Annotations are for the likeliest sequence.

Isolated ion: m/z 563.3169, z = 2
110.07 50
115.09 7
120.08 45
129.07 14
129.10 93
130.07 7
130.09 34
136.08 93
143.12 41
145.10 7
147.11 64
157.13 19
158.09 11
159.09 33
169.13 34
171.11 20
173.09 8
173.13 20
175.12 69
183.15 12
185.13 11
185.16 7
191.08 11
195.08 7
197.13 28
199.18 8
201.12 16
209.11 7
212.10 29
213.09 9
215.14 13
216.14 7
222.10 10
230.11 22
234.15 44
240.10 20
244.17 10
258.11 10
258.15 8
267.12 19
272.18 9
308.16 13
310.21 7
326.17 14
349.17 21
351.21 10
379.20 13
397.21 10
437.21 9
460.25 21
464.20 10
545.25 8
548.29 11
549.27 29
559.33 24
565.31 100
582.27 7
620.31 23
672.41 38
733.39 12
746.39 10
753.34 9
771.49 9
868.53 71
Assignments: 175.12 (y1 +R), 460.25 (y4 +VAD), 559.33 (y5 +V), 672.41 (y6 +L), 771.49 (y7 +V), 868.53 (y8 +P), 258.11 (b2 +QE), 158.09 (y1-NH3), 240.10 (b2-H2O), 437.21 (b4-NH3), 230.11 (a2), 308.16 (EPV-H2O internal), 310.21 (PVL internal), 326.17 (EPV internal)
Interpretation: QEPVLVVADR
Probability: 99%
Modified residues: none; Calculated mass: 1124.6190 Da; Explained intensity: 23%; Bonds covered: 6 of 9; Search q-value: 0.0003; Measured neutral mass: 1124.619 Da; Residues the ladder does not order: Q1-E2, V7-D9

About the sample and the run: The peptides result from digestion with trypsin. Acquired with HCD fragmentation.